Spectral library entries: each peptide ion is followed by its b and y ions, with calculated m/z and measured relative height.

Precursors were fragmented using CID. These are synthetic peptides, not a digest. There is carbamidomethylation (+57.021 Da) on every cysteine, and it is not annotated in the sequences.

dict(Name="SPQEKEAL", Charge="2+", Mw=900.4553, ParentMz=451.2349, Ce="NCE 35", mzs=[132.102,185.092,203.139,295.163,313.151,332.182,350.169,359.193,385.688,407.719,442.193,460.277,570.288,589.319,699.331,717.378,770.368], intensities=[6,12,13,2,3,2,50,34,33,73,100,10,7,22,21,22,34], ann=["y1","b2","y2","y5^2","b3","y3","b6^2","y6^2","b7^2","y7^2","b4","y4","b5","y5","b6","y6","b7"])

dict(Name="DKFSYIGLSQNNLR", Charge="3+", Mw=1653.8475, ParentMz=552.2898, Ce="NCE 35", mzs=[175.119,201.627,244.129,258.648,288.203,322.677,366.193,377.692,391.198,402.246,406.203,422.735,451.246,462.745,478.230,506.261,507.788,516.289,570.290,589.320,627.312,632.836,641.293,644.347,684.333,706.370,731.379,740.875,754.377,770.418,811.398,844.464,901.485,924.483,1011.515,1139.573], intensities=[7,3,15,3,13,13,75,8,6,24,10,25,79,43,9,52,23,88,15,9,32,3,37,60,10,24,100,26,62,2,51,6,18,44,8,2], ann=["y1","y3^2","b2","y4^2","y2","y5^2","y6^2","b6^2","b3","y3","b7^2","y7^2","y8^2","b8^2","b4","b9^2","y9^2","y4","b10^2","y10^2","b11^2","y11^2","b5","y5","b12^2","y12^2","y6","b13^2","b6","y13^2","b7","y7","y8","b8","b9","b10"])

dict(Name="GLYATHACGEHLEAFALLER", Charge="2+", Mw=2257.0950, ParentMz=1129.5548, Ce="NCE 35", mzs=[334.176,417.246,506.261,530.330,599.259,601.367,643.320,655.801,664.354,692.865,714.357,720.322,748.435,755.841,772.880,808.398,819.472,829.375,864.894,874.388,876.928,921.436,927.452,931.409,948.515,962.970,977.978,1042.499,1044.502,1060.452,1061.599,1101.044,1197.511,1198.658,1310.595,1327.700,1384.722,1439.637,1510.674,1544.753,1615.790,1657.743,1728.780,1752.849,1841.864,1853.896,1924.933,1954.948], intensities=[1,11,2,15,1,23,19,3,1,2,36,7,26,5,4,18,56,3,9,29,78,9,54,14,49,46,5,10,52,47,66,6,33,100,36,16,61,31,16,81,77,15,9,23,10,8,2,6], ann=["b3","y3","b5","y4","b11^2","y5","b6","b12^2","y11^2","y12^2","b7","b13^2","y6","b14^2","y13^2","y14^2","y7","b15^2","b16^2","b8","y15^2","b17^2","y16^2","b9","y8","y17^2","b18^2","b19^2","y18^2","b10","y9","y19^2","b11","y10","b12","y11","y12","b13","b14","y13","y14","b15","b16","y15","b17","y16","y17","b18"])